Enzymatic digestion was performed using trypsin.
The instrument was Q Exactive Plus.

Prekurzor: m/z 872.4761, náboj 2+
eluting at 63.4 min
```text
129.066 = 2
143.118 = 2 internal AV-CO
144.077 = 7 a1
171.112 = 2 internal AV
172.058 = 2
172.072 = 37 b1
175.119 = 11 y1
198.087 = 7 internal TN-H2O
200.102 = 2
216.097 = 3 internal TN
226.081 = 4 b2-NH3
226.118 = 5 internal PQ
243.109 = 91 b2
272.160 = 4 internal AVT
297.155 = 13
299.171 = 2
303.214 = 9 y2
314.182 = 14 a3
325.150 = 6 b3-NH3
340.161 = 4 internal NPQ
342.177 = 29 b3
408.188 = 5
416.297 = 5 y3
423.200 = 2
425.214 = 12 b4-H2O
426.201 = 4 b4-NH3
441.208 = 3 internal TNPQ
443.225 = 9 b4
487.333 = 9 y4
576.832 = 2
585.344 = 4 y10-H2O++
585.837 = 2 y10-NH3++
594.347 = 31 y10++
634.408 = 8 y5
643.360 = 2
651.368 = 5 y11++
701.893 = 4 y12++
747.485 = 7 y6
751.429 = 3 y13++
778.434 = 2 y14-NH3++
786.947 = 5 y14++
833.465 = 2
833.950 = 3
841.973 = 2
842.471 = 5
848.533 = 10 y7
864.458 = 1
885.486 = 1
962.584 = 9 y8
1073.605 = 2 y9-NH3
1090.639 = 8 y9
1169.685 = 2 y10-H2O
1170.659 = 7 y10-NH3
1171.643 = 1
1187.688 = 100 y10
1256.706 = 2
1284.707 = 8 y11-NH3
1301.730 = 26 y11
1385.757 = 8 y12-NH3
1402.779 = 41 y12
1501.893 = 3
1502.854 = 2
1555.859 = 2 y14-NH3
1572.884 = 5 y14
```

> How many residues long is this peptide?
It contains 15 residues.

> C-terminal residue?
Residue: arginine (R).

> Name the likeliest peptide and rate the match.
[Carbamyl]-QAVTNPQNTLFAIKR
Certainty: highly likely, 90%
Alternative assignments: none found

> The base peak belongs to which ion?
That's y10 at m/z 1187.688, in other words the last 10 residues (PQNTLFAIKR), charge 1+.

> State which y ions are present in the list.
y1, y2, y3, y4, y5, y6, y7, y8, y9, y10, y11, y12, y13 and y14.

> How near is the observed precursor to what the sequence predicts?
By calculation the m/z is 872.4787, which means an error of -2.9 ppm.

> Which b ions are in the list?
b1, b2, b3 and b4.